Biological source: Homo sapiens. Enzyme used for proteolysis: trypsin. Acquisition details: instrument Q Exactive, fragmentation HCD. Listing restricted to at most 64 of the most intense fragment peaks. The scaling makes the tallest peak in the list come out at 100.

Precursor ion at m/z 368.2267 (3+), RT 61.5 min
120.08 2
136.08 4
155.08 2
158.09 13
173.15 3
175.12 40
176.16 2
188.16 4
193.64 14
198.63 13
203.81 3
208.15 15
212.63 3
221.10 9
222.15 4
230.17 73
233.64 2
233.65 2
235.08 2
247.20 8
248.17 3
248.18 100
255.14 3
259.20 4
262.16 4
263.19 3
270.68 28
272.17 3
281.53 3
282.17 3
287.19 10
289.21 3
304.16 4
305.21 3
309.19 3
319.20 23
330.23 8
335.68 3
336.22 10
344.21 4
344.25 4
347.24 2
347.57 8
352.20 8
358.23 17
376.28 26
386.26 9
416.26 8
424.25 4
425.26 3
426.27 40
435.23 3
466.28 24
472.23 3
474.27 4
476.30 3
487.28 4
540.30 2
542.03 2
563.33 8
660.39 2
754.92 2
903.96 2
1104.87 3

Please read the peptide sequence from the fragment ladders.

Precursor at m/z 368.2267 and 3+, hence neutral mass 1101.658 Da.

With water plus a proton (19.018) as the starting point, the y ladder from the C-terminus reads:
y1 175.12: +156.10 = R
y2 272.17: +97.05 = P
y4 466.28: +194.11 = a gap consistent with P + P
y5 563.33: +97.05 = P
y6 660.39: +97.06 = P
Interval from the last y ion to the full peptide (MH+): 442.28 = perhaps G + R, or N + V, after taking off the terminal +229.16 (order unknown)

These steps get as far as <gap 442.28>PP<gap 194.11>PR, leaving the gaps open.

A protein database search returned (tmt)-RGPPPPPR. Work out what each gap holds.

(tmt)-RG weighs 442.286, for the gap of 442.28.
PP weighs 194.106, for the gap of 194.11.
Its calculated mass is 1101.661 Da, and the precursor gives 1101.658.

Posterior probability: 99%
Ion assignments:
  158.09 y1-NH3
  175.12 y1
  193.64 b1²⁺
  222.15 b2²⁺
  230.17 intact tag
  233.64 y4²⁺
  255.14 y2-NH3
  262.16 b3-NH3²⁺
  270.68 b3²⁺
  272.17 y2
  282.17 y5²⁺
  319.20 b4²⁺
  352.20 y3-NH3
  416.26 b6²⁺
  426.27 b2-NH3
  466.28 y4
  563.33 y5
  660.39 y6